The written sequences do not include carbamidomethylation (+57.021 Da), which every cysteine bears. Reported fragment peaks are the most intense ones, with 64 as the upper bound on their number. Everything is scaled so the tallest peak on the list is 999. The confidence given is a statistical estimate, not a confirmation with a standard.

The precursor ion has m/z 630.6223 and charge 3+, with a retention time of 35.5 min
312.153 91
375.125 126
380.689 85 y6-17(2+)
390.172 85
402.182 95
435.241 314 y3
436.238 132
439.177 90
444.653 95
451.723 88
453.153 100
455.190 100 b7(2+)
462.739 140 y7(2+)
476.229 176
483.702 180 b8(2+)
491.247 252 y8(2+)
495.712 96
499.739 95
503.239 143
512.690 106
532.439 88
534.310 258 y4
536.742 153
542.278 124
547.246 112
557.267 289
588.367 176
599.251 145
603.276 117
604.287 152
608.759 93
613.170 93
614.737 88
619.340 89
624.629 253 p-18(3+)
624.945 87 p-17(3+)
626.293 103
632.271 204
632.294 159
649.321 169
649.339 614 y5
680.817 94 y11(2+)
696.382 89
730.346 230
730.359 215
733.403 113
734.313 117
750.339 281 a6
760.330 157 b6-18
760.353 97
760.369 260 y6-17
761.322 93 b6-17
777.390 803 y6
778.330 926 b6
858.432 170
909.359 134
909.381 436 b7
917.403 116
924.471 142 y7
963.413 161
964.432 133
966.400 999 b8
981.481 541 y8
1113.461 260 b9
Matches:
#1 EERDTFMGFQDVCKK, 99%
Elemental formula: C80H124N22O27S2 | Explained intensity: 57% | Bonds covered: 8 of 14 | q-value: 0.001 | Order not fixed by the main ion series: E1-D4, T5-F6, C13-K15

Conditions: The sample originates from Candidatus Lokiarchaeum ossiferum. The study asks which proteins interact with the archaeal actin homologue (Lokiactin) in the Asgard archaeon Candidatus Lokiarchaeum ossiferum, as part of work on actin-dependent protrusion dynamics and crawling motility. Formaldehyde-crosslinked enrichment cultures were lysed, and Lokiactin complexes were immunoprecipitated with an anti-Lokiactin antibody, with IgG beads as the negative control, in replicate pull-downs. Experimental condition: material: formaldehyde-crosslinked cell lysate; treatment: anti-Lokiactin antibody pull-down; extract: immunoprecipitation, on-bead digest. The sample was digested using trypsin. The mass spectrometer used for acquisition was timsTOF HT.